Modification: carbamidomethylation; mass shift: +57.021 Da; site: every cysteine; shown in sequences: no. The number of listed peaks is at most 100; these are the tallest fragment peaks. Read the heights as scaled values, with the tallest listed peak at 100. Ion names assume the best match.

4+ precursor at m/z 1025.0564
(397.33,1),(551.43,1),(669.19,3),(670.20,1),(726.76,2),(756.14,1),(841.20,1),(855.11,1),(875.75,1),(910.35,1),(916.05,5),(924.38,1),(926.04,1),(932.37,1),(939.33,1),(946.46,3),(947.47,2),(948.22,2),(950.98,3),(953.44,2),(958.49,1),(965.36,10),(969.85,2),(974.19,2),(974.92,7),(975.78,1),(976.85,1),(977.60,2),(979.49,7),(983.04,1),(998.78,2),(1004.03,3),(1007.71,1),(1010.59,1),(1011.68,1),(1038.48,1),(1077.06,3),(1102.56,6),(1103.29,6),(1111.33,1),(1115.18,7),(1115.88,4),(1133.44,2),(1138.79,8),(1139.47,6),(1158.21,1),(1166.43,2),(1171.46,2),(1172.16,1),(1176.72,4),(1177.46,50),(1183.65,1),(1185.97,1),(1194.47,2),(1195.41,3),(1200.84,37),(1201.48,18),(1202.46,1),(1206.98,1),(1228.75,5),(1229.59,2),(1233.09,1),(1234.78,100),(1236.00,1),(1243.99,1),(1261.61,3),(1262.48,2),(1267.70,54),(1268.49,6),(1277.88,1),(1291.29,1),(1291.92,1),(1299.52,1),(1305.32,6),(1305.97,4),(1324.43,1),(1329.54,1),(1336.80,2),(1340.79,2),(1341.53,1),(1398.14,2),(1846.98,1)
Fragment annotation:
669.19 → y(12)^2
1102.56 → y(21)^2
916.05 → y(26)^3
1077.06 → y(31)^3
1115.18 → y(32)^3 +N
1138.79 → y(33)^3 +A
1200.84 → y(35)^3 +AD
1234.78 → y(36)^3 +T
1267.70 → y(37)^3 +V
1305.32 → y(38)^3 +I
Putative peptide: ALIVTADANEAVALSARNIPGVTVVEAN[+0.9840]GINVLDVVNHEK
Posterior probability: 55%
Other contenders: ALIVTADANEAVALSARNIPGVTVVEANGINVLDVVNHEK selected as M+1 30%
Measured neutral mass: 4096.196 Da

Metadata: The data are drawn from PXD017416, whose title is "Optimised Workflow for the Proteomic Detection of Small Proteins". Organism(s): Bacillus subtilis subsp. subtilis str. 168. Sample conditions: strain: 168 trp+; material: cells (intracellular proteins); extract: Lys-C digest; method: LTQ Orbitrap Elite, CID. Fragmentation was done with CID. Fragment m/z values are accurate only to about 0.5.